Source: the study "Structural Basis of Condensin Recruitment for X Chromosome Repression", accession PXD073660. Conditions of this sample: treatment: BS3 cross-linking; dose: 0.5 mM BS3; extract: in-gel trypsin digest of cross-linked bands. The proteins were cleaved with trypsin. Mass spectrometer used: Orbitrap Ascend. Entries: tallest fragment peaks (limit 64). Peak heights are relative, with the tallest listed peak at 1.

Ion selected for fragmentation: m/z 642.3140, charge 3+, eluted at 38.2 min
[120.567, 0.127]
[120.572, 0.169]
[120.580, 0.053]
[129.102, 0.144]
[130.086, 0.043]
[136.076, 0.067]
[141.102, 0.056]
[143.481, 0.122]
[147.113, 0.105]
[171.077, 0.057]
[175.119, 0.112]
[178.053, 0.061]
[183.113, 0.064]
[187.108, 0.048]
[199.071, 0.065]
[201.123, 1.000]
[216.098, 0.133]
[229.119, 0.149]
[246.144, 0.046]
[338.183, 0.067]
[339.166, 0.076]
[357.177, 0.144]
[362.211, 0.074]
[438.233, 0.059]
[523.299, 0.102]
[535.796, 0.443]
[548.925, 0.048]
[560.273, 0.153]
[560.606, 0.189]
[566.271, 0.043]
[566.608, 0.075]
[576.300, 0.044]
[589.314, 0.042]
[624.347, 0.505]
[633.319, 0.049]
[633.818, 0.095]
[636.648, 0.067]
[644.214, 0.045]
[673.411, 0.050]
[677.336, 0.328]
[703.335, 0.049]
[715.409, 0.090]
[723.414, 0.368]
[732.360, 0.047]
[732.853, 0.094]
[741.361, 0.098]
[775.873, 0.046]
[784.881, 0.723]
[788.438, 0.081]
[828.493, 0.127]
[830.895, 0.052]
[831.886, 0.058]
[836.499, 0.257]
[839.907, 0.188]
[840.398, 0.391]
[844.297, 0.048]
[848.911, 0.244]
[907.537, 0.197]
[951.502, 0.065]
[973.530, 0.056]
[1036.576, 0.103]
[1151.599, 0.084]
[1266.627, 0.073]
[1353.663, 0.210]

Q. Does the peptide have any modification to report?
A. Yes, carbamidomethylation on K14.

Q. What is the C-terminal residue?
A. R (arginine).

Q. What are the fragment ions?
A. y_1 (175.119); y_2 (338.183); y_3 (523.299); y_4 (624.347); y_5 (723.414); y_5^2 (362.211); y_6 (836.499); y_7 (907.537); y_8 (1036.576); y_9 (1151.599); y_9^2 (576.300); y_10 (1266.627); y_10^2 (633.818); y_11 (1353.663); y_11^2 (677.336); y_12^2 (741.361); y_13^2 (784.881); y_14^2 (848.911); b_2 (229.119); b_3 (357.177); y_12-H2O^2 (732.360); y_12-NH3^2 (732.853); y_13-H2O^2 (775.873); y_14-H2O^2 (839.907); y_14-NH3^2 (840.398); b_3-H2O (339.166); a_2 (201.123); int QS (216.098); immonium Y (136.076)

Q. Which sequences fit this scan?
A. DIQSQSDDEALVTK[+57.0215]YR
Posterior probability: 90%

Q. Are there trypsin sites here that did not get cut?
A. There are none.

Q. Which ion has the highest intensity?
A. The signal at m/z 201.123 corresponds to a_2, namely the first 2 residues (DI), charge 1+, minus CO.

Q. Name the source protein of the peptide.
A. Mitotic chromosome and X-chromosome-associated protein mix-1 (mix-1, Q09591), residues 361 to 376.